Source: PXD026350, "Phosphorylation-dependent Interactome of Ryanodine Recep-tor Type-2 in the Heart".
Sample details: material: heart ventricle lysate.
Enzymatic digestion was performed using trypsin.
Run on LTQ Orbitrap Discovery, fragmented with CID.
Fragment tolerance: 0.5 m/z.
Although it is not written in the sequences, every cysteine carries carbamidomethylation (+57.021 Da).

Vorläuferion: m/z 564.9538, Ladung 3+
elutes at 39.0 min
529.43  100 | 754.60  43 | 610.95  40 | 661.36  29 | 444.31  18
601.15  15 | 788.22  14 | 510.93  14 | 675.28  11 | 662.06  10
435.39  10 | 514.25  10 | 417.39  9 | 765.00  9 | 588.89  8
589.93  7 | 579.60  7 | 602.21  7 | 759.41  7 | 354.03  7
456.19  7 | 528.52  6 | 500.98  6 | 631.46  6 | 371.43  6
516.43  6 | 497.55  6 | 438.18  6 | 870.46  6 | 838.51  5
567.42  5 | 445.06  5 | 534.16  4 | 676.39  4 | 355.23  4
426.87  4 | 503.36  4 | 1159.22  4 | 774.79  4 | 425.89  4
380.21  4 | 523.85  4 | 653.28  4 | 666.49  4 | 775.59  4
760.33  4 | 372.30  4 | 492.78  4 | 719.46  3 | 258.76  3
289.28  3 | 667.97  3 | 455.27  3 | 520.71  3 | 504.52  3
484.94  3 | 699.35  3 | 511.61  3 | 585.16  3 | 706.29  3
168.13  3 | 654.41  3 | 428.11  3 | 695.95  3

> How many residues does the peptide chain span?
Peptide length = 14 residues.

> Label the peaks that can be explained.
289.28: y2, 417.39: y3, 516.43: y4, 631.46: y5, 759.41: y6, 444.31: y7(2+), 500.98: y8(2+), 529.43: y9(2+), 610.95: y10(2+), 661.36: y11(2+), 754.60: y12(2+), 168.13: b2-H2O, 455.27: b4-H2O, 675.28: b6-H2O, 435.39: y7-H2O(2+) or y11-H2O(3+), 760.33: y6 13C

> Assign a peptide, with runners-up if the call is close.
QGWTYGIQQDVKNR, firm, 99%

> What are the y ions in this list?
y2, y3, y4, y5, y6, y7, y8, y9, y10, y11 and y12.

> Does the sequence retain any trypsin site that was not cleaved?
Cleavage did not occur after K12; the total is 1.

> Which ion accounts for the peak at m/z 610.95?
Identity of m/z 610.95: y10(2+) - the last 10 residues (YGIQQDVKNR), charge 2+.